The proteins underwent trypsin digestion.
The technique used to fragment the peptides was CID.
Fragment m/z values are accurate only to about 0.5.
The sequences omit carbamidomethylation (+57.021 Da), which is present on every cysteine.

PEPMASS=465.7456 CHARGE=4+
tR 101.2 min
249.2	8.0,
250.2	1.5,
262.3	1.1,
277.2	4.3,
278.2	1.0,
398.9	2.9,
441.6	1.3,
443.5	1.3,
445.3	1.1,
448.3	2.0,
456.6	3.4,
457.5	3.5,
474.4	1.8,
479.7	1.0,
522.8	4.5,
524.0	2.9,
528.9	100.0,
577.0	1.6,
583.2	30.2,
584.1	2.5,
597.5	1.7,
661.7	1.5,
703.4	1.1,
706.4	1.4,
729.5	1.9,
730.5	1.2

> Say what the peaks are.
528.9 = y13+++; 583.2 = y14+++; 249.2 = a2; 277.2 = b2; 457.5 = b7++

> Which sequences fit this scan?
LYFDKFVLKPSMEDK [99%]

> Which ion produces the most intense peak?
The peak at m/z 528.9 is assigned to y13+++, which represents the last 13 residues (FDKFVLKPSMEDK), charge 3+.